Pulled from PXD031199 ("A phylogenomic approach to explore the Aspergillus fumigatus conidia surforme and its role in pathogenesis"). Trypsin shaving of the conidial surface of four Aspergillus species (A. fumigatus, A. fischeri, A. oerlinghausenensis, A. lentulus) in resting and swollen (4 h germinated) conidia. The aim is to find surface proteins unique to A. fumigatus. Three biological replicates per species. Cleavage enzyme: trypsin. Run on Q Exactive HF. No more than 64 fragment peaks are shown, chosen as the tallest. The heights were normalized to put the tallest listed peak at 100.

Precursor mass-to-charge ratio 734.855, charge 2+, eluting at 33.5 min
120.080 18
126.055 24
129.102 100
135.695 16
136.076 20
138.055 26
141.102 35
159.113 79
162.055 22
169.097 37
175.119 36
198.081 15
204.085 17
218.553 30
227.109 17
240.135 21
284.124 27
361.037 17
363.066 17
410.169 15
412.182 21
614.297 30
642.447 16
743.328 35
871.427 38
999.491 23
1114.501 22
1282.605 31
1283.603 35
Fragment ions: 159.11 -> a2, 871.43 -> y6, 169.10 -> b2-H2O, 175.12 -> y1, 1283.60 -> y10 13C, 743.33 -> y5, 1282.61 -> y10, 614.30 -> y4, 284.12 -> internal-PAD, 999.49 -> y7, 1114.50 -> y8, 412.18 -> internal-PADQ, 136.08 -> immonium Y, 120.08 -> immonium F
Assignment: SVPADQKEFYER (near certain, 99%)
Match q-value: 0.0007